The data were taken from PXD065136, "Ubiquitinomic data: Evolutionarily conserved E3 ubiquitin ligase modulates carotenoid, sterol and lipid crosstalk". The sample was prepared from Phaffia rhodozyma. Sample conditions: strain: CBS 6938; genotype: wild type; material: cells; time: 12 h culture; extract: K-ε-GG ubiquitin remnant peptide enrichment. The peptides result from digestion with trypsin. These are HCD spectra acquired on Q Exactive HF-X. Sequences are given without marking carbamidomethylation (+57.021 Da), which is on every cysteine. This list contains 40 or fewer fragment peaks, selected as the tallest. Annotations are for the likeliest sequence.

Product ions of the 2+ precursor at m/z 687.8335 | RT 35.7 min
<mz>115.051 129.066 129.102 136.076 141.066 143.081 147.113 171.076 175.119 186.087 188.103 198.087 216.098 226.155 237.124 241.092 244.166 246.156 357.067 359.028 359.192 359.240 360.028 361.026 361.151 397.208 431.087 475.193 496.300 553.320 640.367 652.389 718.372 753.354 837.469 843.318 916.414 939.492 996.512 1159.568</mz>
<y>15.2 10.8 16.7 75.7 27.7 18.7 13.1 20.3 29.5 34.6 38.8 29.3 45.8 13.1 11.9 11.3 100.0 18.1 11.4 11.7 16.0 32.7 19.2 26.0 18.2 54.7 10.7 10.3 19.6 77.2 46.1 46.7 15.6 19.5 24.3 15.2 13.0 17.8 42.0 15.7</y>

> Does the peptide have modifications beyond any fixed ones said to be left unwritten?
No reportable modification.

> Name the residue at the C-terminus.
K, that is, lysine.

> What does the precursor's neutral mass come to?
The expression (m/z − 1.00728) × 2 evaluates to 1373.652 Da.

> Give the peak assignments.
int(GG) at 115.051; y1-H2O at 129.102; Imm-Y at 136.076; y1 at 147.113; int(NA) at 186.087; a2 at 188.103; b2-H2O at 198.087; b2 at 216.098; y2-H2O at 226.155; y2 at 244.166; y3 at 359.192; b3-H2O at 361.151; int(PAID) at 397.208; b5-H2O at 475.193; y6 at 640.367; y10 at 939.492; y11 at 996.512; y12 at 1159.568

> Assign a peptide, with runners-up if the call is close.
NTYGGGNAPAIDPK, high, 99%

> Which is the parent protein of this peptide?
Citrate synthase (CIT1, A0A1C9UKZ3), residues 216 to 229; the same sequence is also encoded elsewhere (other genes: 1).